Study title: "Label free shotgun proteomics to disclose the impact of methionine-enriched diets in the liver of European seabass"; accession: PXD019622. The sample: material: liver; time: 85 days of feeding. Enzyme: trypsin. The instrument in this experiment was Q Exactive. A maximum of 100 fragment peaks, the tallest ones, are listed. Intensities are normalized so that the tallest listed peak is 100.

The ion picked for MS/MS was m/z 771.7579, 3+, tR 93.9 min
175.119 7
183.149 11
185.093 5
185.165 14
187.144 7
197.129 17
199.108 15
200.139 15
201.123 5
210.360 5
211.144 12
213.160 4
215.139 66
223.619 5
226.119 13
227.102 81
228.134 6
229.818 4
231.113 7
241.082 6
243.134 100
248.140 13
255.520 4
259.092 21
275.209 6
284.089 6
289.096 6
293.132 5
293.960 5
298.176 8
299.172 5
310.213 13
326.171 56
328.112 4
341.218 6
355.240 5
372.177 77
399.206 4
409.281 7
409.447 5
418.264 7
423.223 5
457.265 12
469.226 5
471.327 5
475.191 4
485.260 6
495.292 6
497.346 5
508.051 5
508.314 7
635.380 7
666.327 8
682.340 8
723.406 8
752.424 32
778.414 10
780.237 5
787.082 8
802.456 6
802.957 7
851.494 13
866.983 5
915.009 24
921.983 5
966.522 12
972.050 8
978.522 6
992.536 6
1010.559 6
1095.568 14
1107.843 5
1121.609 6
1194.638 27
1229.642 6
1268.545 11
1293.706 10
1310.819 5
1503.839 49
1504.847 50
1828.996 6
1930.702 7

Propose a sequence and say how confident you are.
IEEIPEVPLVVEDKVEGYKK - confident

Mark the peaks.
183.15 = IP-28 internal | 185.17 = LV-28 internal | 197.13 = VP internal | 199.11 = PE-28 internal | 211.14 = IP internal | 213.16 = LV internal | 215.14 = a2 | 227.10 = PE internal | 241.08 = EE-18 internal | 243.13 = b2 | 259.09 = EE internal | 275.21 = y2 | 310.21 = VPL internal | 326.17 = PEV internal | 372.18 = b3 | 409.28 = VPLV internal | 423.22 = PEVP internal | 457.27 = a4 | 469.23 = EEIP internal | 485.26 = b4 | 495.29 = y4 | 635.38 = PEVPLV internal | 723.41 = y6 | 752.42 = y13^2+ | 851.49 = y7 | 915.01 = y16^2+ | 966.52 = y8 | 1095.57 = y9 | 1194.64 = y10 | 1293.71 = y11 | 1503.84 = y13 | 1504.85 = y13 iso1 | 1829.00 = y16

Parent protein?
Ribosomal protein L4 (rpl4, A0A8C4DWV1), residues 134 to 153.

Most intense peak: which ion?
The annotation at m/z 243.134 is b2, which stands for the first 2 residues (IE), charge 1+.

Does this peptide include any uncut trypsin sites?
Total missed: 2 (after K14 and K19).

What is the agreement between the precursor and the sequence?
The deviation from the calculated m/z of 771.7578 is +0.1 ppm.